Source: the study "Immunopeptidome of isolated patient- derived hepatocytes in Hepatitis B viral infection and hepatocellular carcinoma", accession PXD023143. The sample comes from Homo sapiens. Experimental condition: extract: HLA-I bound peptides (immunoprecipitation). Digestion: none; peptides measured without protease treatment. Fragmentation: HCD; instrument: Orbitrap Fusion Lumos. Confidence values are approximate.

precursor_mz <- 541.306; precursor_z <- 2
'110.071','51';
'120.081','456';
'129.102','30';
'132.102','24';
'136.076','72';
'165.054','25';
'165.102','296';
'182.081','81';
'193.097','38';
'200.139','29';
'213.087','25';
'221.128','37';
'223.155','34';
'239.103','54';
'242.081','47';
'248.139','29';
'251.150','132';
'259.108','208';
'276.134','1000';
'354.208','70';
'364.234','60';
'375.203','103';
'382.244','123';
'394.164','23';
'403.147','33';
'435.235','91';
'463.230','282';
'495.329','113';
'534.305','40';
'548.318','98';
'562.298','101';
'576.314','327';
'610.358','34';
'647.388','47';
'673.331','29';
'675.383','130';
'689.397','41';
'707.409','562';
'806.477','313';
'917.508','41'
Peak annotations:
| m/z | ion |
|---|---|
| 132.102 | y1 |
| 382.244 | y3 |
| 610.358 | y5 |
| 707.409 | y6 |
| 354.208 | y6^2+ |
| 806.477 | y7 |
| 276.134 | b2 |
| 375.203 | b3 |
| 364.234 | y3-18 |
| 689.397 | y6-18 |
| 259.108 | b2-17 |
| 248.139 | a2 |
| 223.155 | int HL-28 |
| 251.150 | int HL |
| 463.230 | int PLDH |
| 576.314 | int PLDHL |
| 110.071 | imm H |
| 120.081 | imm F |
Sequence: QFVPLDHLL (favoured)